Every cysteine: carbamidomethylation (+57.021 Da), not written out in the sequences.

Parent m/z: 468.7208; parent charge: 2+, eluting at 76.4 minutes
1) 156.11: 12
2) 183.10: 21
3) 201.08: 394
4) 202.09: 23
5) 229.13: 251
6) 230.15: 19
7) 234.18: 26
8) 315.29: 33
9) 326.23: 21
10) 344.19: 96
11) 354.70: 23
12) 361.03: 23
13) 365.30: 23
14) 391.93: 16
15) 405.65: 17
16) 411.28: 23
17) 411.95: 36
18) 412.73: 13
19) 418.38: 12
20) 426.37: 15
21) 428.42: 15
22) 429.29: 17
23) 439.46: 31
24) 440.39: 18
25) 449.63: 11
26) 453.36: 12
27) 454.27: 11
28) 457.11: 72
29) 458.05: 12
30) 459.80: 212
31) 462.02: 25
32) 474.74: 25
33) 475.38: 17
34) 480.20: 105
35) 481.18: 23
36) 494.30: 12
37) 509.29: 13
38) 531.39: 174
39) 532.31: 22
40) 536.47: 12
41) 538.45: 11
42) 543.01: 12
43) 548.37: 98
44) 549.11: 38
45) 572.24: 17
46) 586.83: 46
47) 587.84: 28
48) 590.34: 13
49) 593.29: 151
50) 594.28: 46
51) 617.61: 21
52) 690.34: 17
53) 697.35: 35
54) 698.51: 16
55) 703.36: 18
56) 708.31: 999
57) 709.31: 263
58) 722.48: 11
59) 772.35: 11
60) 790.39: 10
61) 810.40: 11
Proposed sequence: DLDLDMSK 99%
Elemental formula: C38H65N9O16S
Monoisotopic mass: 935.4270 Da
Backbone bonds with an ion: 6 of 7
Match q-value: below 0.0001
Precursor neutral mass: 935.427 Da
Order not fixed by the main ion series: S7-K8
Ion assignments:
ion	m/z
y2	234.18
y3	365.30
y4	480.20
y5	593.29
y6	708.31
y6²⁺	354.70
y7²⁺	411.28
b2	229.13
b3	344.19
b4	457.11
b3-H2O	326.23
a2	201.08
precursor-H2O²⁺	459.80
b4 iso1	458.05
y4 iso1	481.18
y5 iso1	594.28
y6 iso1	709.31

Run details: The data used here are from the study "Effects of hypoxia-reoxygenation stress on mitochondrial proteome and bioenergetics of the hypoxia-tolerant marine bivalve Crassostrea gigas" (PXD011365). Source species: Magallana gigas. The sample: material: gill mitochondria; extract: phosphoprotein-enriched mitochondrial proteins. The proteins were cleaved with trypsin. Fragmentation was carried out by CID. MS2 resolution: low (0.5 m/z tolerance).